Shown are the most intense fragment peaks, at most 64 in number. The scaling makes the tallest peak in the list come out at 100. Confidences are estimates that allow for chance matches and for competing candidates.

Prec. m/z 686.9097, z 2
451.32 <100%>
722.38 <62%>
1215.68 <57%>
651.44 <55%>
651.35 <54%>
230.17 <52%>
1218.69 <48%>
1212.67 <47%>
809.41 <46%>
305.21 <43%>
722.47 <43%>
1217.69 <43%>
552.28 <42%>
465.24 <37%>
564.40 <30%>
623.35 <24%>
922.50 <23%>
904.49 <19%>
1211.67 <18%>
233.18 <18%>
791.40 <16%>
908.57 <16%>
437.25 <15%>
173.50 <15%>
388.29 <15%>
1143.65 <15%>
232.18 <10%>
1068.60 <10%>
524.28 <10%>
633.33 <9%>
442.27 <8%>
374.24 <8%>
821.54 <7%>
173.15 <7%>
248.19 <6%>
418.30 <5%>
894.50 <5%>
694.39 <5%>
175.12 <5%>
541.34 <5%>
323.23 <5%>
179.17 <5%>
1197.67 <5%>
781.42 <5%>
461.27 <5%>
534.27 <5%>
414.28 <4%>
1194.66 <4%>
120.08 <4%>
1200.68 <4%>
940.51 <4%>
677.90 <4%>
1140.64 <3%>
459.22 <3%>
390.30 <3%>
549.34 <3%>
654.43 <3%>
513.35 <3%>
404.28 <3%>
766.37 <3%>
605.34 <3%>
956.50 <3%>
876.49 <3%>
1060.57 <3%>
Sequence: (+304.21)-C(+57.02)SVASIK(+304.21)
Confidence: 99%
Lower-ranked matches: none found
PTMs: a TMTpro tag on the N-terminus, carbamidomethylation on C1 and a TMTpro tag on K7; Formula: C47[13C]14H107N11[15N]4O17S; Precursor mass error: +0.5 ppm; Bonds covered: 6 of 6; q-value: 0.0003; Source protein: Eukaryotic translation initiation factor 2 subunit 2 (Eif2s2, A6KI11); Protein positions: 309-315; Measured neutral mass: 1371.805 Da
Assigned peaks:
451.32 <100%> [y1]
722.38 <62%> [b4]
1215.68 <57%> [unknown]
651.44 <55%> [y3]
651.35 <54%> [b3]
230.17 <52%> [unknown]
1218.69 <48%> [unknown]
1212.67 <47%> [unknown]
809.41 <46%> [b5]
305.21 <43%> [tag ion]
722.47 <43%> [y4]
1217.69 <43%> [unknown]
552.28 <42%> [b2]
465.24 <37%> [b1]
564.40 <30%> [y2]
623.35 <24%> [a3]
922.50 <23%> [b6]
904.49 <19%> [b6-H2O]
1211.67 <18%> [unknown]
233.18 <18%> [unknown]
791.40 <16%> [b5-H2O]
908.57 <16%> [y6]
437.25 <15%> [a1]
173.50 <15%> [unknown]
388.29 <15%> [unknown]
1143.65 <15%> [unknown]
232.18 <10%> [unknown]
1068.60 <10%> [unknown]
524.28 <10%> [a2]
633.33 <9%> [b3-H2O]
442.27 <8%> [unknown]
374.24 <8%> [unknown]
821.54 <7%> [y5]
173.15 <7%> [unknown]
248.19 <6%> [unknown]
418.30 <5%> [unknown]
894.50 <5%> [a6]
694.39 <5%> [a4]
175.12 <5%> [unknown]
541.34 <5%> [unknown]
323.23 <5%> [unknown]
179.17 <5%> [unknown]
1197.67 <5%> [unknown]
781.42 <5%> [a5]
461.27 <5%> [unknown]
534.27 <5%> [b2-H2O]
414.28 <4%> [unknown]
1194.66 <4%> [unknown]
120.08 <4%> [unknown]
1200.68 <4%> [unknown]
940.51 <4%> [unknown]
677.90 <4%> [precursor-H2O(2+)]
1140.64 <3%> [unknown]
459.22 <3%> [unknown]
390.30 <3%> [unknown]
549.34 <3%> [unknown]
654.43 <3%> [unknown]
513.35 <3%> [unknown]
404.28 <3%> [unknown]
766.37 <3%> [unknown]
605.34 <3%> [unknown]
956.50 <3%> [unknown]
876.49 <3%> [unknown]
1060.57 <3%> [unknown]

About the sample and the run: The origin of the sample is Rattus norvegicus. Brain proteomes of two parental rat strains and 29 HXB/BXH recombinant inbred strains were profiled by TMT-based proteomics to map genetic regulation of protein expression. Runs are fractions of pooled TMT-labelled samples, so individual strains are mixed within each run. The sample: material: whole brain. Digestion was done with trypsin. MS/MS on Orbitrap Fusion, fragmentation by HCD.